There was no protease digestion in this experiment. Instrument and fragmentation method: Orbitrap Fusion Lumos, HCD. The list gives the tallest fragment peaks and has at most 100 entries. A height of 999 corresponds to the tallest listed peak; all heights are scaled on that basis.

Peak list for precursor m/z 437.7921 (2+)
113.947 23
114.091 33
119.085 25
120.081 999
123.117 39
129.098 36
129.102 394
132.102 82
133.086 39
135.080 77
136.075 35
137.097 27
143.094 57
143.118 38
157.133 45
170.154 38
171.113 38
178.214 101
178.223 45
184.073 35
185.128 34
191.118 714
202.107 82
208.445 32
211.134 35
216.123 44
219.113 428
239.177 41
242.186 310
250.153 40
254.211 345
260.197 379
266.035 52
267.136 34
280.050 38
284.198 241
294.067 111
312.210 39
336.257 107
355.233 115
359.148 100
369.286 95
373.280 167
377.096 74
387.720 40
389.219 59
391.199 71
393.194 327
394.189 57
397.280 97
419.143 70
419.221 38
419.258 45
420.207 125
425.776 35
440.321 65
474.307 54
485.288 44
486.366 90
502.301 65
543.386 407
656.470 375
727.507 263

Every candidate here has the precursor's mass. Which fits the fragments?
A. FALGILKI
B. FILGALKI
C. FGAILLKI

A (FALGILKI). b and y ions with a match: 10 for A, 5 for B and 7 for C.

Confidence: very high
Matched peaks: y1+ 132.102 | y2+ 260.197 | y3+ 373.280 | y4+ 486.366 | y5+ 543.386 | y6+ 656.470 | y7+ 727.507 | b2+ 219.113 | b4+ 389.219 | b5+ 502.301 | y1-H2O+ 114.091 | y2-H2O+ 242.186 | a2+ 191.118 | a5+ 474.307 | LG-CO internal 143.118 | AL-CO internal 157.133 | LG internal 171.113 | AL internal 185.128 | LGI internal 284.198 | ALGI internal 355.233 | LGIL internal 397.280 | immonium F 120.081